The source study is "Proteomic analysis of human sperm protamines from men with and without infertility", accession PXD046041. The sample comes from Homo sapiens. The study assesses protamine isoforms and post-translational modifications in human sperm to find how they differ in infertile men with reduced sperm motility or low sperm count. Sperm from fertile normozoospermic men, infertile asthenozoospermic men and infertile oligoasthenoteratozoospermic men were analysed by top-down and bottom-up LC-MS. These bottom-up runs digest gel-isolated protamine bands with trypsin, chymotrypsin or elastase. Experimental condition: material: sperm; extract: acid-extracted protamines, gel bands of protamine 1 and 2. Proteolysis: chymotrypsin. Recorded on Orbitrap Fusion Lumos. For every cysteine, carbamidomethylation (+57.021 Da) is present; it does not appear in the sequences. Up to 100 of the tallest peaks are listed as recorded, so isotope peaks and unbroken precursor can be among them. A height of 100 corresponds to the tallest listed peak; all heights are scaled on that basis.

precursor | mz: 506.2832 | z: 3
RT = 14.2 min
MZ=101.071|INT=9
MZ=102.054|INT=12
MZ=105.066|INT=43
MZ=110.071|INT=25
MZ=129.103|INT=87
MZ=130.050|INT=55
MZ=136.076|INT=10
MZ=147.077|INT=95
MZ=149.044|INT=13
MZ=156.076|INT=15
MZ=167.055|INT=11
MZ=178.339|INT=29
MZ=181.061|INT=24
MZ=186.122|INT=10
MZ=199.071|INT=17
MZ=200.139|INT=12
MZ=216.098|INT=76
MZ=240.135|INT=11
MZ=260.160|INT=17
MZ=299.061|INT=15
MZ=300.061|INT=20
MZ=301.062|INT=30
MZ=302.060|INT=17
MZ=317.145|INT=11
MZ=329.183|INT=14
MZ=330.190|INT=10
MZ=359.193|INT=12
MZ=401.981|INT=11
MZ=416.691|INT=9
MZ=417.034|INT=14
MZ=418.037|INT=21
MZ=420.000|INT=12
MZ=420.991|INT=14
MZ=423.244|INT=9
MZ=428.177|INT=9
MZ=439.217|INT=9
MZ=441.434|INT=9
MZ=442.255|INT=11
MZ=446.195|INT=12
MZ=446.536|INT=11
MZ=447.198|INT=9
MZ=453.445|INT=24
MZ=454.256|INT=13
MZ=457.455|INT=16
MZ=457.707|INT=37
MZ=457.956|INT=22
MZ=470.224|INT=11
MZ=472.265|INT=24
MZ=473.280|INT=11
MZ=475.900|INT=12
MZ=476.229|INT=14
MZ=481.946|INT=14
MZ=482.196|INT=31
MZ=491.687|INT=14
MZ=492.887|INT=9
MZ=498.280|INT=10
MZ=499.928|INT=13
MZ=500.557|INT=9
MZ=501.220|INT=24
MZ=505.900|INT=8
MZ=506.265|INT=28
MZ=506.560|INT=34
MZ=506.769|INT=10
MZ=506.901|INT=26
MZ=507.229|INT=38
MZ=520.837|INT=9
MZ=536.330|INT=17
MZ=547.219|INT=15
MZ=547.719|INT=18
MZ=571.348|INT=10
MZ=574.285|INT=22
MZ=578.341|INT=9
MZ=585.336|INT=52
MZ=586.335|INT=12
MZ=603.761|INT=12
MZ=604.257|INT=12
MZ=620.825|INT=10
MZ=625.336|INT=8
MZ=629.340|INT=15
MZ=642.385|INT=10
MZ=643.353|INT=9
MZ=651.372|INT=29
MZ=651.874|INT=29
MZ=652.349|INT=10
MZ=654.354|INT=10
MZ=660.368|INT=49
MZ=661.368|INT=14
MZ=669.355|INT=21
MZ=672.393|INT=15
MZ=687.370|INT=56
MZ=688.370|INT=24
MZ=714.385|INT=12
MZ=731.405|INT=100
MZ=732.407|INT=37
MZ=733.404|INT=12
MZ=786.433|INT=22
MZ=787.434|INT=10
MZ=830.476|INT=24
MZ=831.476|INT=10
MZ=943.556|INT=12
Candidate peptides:
1. SQTEKLVAGKSQIQ (prob. 99%)
PTMs: none | Elemental formula: C64H113N19O23 | Intensity explained: 46% | Source protein: Semenogelin-1 (SEMG1, P04279) | Termini: one end was not made by the enzyme
Interpreted peaks: immonium Q = 101.071, immonium E = 102.054, y1-NH3 = 130.050, y1 = 147.077, GK internal = 186.122, b2-NH3 = 199.071, b2 = 216.098, y2 = 260.160, b3 = 317.145, SQI internal = 329.183, TEK internal = 359.193, b4-H2O = 428.177, b4 = 446.195, y10²⁺ = 536.330, b5 = 574.285, y5-H2O = 585.336, y5-H2O isotope = 586.335, b12-NH3²⁺ = 620.825, b12²⁺ = 629.340, y12²⁺ = 651.372, y12²⁺ isotope = 651.874, y6 = 660.368, y6 isotope = 661.368, b6-H2O = 669.355, b6 = 687.370, b6 isotope = 688.370, y7-NH3 = 714.385, y7 = 731.405, y7 isotope = 732.407, y7 2nd isotope = 733.404, b7 = 786.433, b7 isotope = 787.434, y8 = 830.476, y8 isotope = 831.476, y9 = 943.556